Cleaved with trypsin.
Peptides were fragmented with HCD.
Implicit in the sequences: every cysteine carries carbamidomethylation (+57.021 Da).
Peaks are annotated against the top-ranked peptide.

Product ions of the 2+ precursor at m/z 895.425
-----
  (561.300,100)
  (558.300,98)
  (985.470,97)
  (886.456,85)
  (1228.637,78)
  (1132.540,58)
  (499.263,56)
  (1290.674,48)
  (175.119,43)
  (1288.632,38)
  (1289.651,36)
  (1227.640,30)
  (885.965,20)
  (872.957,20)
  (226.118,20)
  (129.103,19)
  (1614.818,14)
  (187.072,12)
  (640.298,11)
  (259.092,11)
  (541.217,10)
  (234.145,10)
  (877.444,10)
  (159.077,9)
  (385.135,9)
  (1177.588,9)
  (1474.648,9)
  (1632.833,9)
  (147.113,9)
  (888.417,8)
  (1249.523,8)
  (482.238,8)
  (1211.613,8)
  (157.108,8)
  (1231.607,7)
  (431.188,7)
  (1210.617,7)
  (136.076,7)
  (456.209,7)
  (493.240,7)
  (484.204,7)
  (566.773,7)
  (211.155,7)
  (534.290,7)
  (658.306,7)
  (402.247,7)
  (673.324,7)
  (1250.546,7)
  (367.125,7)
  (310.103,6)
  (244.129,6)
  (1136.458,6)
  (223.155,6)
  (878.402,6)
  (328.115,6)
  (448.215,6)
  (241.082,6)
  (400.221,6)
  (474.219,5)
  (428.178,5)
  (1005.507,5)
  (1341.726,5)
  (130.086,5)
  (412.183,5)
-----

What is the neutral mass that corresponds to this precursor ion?
Computed: 1788.835 Da. Method: (m/z − 1.00728) × 2.

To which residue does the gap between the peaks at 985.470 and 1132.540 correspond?
A difference of 147.070 is observed; it matches phenylalanine (F), residue mass 147.068.

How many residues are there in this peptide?
17 residues long.

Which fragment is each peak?
175.119 = y1, 558.300 = y5, 673.324 = y6, 888.417 = y8, 985.470 = y9, 493.240 = y9²⁺, 1132.540 = y10, 566.773 = y10²⁺, 1231.607 = y11, 1288.632 = y12, 259.092 = b2, 658.306 = b7, 157.108 = y1-H2O, 241.082 = b2-H2O, 328.115 = b3-H2O, 385.135 = b4-H2O, 484.204 = b5-H2O, 640.298 = b7-H2O, 226.118 = int SGV-H2O, 244.129 = int SGV, 412.183 = int QDPA, 428.178 = int PSQD

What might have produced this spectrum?
1) EESGVGVFPSQDPAQSR | almost certain

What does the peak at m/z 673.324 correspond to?
Assignment for m/z 673.324: y6, i.e. the last 6 residues (DPAQSR), charge 1+.